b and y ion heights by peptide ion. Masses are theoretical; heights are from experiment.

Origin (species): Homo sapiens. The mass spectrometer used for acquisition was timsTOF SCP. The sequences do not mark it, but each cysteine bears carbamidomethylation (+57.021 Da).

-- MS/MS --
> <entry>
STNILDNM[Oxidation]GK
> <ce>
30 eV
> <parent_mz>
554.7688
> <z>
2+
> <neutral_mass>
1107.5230
Mass	Relative	Annotation
303.1299	376	b3
351.1697	508	y3
416.2140	680	b4
465.2126	599	y4
529.2980	685	b5
580.2396	376	y5
644.3250	46	b6
693.3236	1000	y6
806.4077	350	y7
920.4506	457	y8

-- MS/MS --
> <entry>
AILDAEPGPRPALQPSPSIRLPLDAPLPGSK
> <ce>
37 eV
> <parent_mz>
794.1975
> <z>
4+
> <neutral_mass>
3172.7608
Mass	Relative	Annotation
291.1663	579	y3
298.2125	631	b3
388.2191	737	y4
413.2395	333	b4
484.2766	474	b5
613.3192	1000	b6
669.3930	526	y7
780.9590	903	y15++
1077.6177	746	y21++

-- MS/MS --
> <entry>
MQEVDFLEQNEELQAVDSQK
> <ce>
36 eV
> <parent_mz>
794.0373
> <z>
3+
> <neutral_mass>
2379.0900
Mass	Relative	Annotation
444.7429	1000	y8++
477.2303	463	y4
488.2173	604	b4
509.2642	504	y9++
576.2988	562	y5
603.2443	611	b5
647.3359	421	y6
863.3968	463	b7
888.4785	669	y8

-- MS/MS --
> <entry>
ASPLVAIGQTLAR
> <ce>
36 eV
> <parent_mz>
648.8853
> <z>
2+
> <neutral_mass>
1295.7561
Mass	Relative	Annotation
256.1292	518	b3
369.2133	972	b4
460.2878	539	y4
468.2816	665	b5
539.3188	497	b6
588.3464	63	y5
645.3679	874	y6
709.4243	539	b8
758.4519	657	y7
829.4890	1000	y8
837.4829	623	b9
928.5574	594	y9
1041.6415	77	y10

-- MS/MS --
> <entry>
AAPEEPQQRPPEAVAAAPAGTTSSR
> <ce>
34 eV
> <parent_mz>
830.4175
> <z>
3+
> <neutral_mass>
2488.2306
Mass	Relative	Annotation
369.1768	290	b4
388.6985	575	y8++
424.2170	317	y9++
498.2195	903	b5
580.3069	344	y13++
608.2998	85	y6
665.8229	355	b12++
679.3369	232	y7
701.3415	131	b13++
723.3308	282	b7
741.8810	471	y16++
750.8757	618	b14++
776.3897	1000	y8
786.3943	710	b15++
819.9315	406	y17++
821.9128	741	b16++
847.4268	402	y9
851.3894	321	b8
857.4314	888	b17++
883.9608	498	y18++
918.4639	286	y10
947.9901	224	y19++
989.5010	301	y11
996.5165	718	y20++
1007.4905	247	b9
1061.0378	371	y21++
1125.5591	406	y22++
1159.6066	46	y13
1174.0854	301	y23++

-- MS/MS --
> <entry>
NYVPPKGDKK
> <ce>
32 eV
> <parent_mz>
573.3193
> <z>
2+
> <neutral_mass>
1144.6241
Mass	Relative	Annotation
275.2078	766	y2
278.1135	827	b2
377.1819	963	b3
672.4039	704	y6
769.4567	1000	y7
868.5251	914	y8

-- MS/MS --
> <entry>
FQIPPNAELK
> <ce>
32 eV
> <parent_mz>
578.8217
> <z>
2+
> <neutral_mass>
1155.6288
Mass	Relative	Annotation
260.1969	249	y2
276.1343	417	b2
389.2183	360	b3
389.2395	360	y3
460.2766	161	y4
574.3195	243	y5
671.3723	312	y6
768.4039	218	b7
768.4250	1000	y7
881.5091	306	y8
897.4465	214	b8
1010.5306	221	b9

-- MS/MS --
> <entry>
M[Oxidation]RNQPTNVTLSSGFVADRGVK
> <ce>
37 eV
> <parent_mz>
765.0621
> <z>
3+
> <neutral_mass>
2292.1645
Mass	Relative	Annotation
429.6980	920	b7++
459.3038	1000	y4
479.2322	971	b8++
529.7560	942	b9++
546.2453	65	b4
561.7988	906	y11++
645.3679	623	y6
744.4363	275	y7
858.3887	210	b7
891.5047	341	y8
948.5261	674	y9
1058.5048	181	b9
1122.5902	696	y11

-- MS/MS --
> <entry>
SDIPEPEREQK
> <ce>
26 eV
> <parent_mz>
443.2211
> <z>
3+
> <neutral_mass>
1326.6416
Mass	Relative	Annotation
316.1503	59	b3
393.7089	510	y6++
413.2031	162	b4
458.2302	420	y7++
506.7565	938	y8++
560.3151	213	y4
563.2986	272	y9++
639.2985	216	b6
689.3577	297	y5
768.3410	132	b7
786.4105	1000	y6
915.4531	118	y7
1012.5058	160	y8